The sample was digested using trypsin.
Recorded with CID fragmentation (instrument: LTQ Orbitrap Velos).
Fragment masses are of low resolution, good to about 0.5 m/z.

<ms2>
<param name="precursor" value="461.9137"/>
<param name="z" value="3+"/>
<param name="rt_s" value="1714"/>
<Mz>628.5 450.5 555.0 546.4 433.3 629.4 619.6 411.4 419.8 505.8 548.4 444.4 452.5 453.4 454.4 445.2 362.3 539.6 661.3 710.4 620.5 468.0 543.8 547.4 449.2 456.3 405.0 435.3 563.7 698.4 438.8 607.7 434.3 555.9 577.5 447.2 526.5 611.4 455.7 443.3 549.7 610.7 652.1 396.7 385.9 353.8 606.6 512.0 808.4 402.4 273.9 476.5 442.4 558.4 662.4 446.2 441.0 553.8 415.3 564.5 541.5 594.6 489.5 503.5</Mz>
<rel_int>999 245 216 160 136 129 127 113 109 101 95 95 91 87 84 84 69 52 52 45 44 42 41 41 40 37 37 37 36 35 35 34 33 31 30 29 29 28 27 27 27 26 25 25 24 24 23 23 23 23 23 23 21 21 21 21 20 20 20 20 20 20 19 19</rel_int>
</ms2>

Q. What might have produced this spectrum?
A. KFGKDFDLASQK
ID confidence: 0.99

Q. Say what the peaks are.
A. b7++ (419.8); y4 (433.3); y4 isotope (434.3); b4-NH3 (444.4); y5 (546.4); y5 isotope (547.4); a5 (548.4); y10++ (555.0); b11++ or y11-H2O++ (619.6); y11++ (628.5); y6 (661.3); y6 isotope (662.4); y7 (808.4)

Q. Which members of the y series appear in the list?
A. y4, y5, y6, y7, y10 and y11.

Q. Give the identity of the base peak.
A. The peak at m/z 628.5 is the ion y11++, which here means the last 11 residues (FGKDFDLASQK), charge 2+.

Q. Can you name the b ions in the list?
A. b7.

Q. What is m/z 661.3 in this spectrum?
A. m/z 661.3 represents y6, namely the last 6 residues (DLASQK), charge 1+.